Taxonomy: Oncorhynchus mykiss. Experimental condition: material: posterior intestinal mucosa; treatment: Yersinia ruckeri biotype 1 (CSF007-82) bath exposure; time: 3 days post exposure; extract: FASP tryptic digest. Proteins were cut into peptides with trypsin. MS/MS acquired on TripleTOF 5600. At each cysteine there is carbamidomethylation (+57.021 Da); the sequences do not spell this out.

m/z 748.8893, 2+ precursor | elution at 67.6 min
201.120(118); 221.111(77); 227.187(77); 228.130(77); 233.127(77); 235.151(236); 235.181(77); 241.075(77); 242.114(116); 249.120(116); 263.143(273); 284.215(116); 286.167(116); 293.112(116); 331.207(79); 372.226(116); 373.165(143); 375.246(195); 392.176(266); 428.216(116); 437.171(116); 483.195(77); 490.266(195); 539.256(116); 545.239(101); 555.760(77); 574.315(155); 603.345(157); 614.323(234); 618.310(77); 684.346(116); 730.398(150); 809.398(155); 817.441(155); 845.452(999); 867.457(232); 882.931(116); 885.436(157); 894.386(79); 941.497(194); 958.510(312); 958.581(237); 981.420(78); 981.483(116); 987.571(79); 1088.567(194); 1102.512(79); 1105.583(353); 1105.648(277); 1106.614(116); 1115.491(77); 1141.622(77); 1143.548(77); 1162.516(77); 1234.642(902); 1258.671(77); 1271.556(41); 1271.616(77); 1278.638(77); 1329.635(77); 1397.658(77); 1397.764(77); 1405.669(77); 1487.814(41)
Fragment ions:
y7	845.452
y10	1234.642
y9	1105.583
b2	263.143
b3	392.176
y4	490.266
y8-NH3	941.497
y9-NH3	1088.567
y5	603.345
b4	539.256
ID: VYEFLNQLDTVR
Certainty: 99%
Modifications: none
Cleavages seen: 6 of 11
Stretches of unproven order: V1-Y2, N6-Q7, D9-R12